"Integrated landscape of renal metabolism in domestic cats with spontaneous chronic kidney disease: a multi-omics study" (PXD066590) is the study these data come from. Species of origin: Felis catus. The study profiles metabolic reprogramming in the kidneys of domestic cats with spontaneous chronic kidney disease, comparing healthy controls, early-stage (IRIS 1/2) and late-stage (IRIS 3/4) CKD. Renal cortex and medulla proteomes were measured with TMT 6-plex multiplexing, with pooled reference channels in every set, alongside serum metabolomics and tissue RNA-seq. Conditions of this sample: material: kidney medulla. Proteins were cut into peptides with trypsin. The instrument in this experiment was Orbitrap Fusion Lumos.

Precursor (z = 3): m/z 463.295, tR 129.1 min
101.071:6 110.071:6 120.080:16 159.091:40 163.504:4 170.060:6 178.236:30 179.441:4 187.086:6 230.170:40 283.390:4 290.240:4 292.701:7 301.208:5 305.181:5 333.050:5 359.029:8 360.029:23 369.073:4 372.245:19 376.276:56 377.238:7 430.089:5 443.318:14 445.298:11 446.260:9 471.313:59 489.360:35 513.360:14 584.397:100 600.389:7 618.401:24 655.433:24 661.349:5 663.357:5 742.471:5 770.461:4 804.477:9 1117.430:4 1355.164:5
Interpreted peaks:
| m/z | ion |
|---|---|
| 376.276 | y1 +K[TMT6plex] |
| 489.360 | y2 +L |
| 618.401 | y3 +E |
| 804.477 | y4 +W |
| 301.208 | b1 +[TMT6plex]-A |
| 372.245 | b2 +A |
| 471.313 | b3 +V |
| 584.397 | b4 +L |
| 600.389 | y3-H2O |
| 443.318 | a3 |
| 159.091 | immonium W |
| 230.170 | whole tag |
Leading candidate: [TMT6plex]-AAVLWELK[TMT6plex], 0.99
PTMs: a TMT 6/10/11-plex tag on the N-terminus and a TMT 6/10/11-plex tag on K8 | Calculated mass: 1386.8641 Da | Backbone bonds with an ion: 7 of 7 | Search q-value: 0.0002 | From protein: alcohol dehydrogenase (ADH1C, A0ABI7ZWV5) | Position in protein: 12-19 | Observed mass: 1386.863 Da